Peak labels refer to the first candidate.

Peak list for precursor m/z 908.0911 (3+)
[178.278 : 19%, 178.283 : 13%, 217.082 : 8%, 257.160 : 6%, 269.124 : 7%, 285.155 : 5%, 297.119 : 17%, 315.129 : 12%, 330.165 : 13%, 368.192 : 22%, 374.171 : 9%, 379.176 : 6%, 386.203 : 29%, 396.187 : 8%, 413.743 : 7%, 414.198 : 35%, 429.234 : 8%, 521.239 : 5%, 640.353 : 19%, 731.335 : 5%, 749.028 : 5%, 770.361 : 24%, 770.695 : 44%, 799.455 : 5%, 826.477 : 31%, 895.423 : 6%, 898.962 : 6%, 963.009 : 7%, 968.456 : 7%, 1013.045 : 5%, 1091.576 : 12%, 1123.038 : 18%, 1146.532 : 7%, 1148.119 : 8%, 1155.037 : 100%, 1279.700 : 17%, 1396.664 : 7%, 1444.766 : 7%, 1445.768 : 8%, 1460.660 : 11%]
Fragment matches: 379.176 -> y3 +GM(+15.99)R | 1460.660 -> y14 | 968.456 -> y18^2 | 1155.037 -> y21^2 +PFE | 315.129 -> b4 | 414.198 -> b5 +V | 1396.664 -> y14-CH4SO | 1123.038 -> y21-CH4SO^2 | 1146.532 -> y21-NH3^2 | 297.119 -> b4-H2O | 396.187 -> b5-H2O | 386.203 -> a5 | 285.155 -> int. AGGV | 374.171 -> int. PFE | 521.239 -> int. PFEF
Possible sequences:
* EAGGVPFEFNTIGVDDGIAM(+15.99)GHIGM(+15.99)R (60%)
Precursor neutral mass: 2721.251 Da

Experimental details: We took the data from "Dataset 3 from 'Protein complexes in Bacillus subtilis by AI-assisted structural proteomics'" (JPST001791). The sample was obtained from Bacillus subtilis subsp. subtilis str. 168. Digest: trypsin. Acquisition instrument: Orbitrap Fusion Lumos.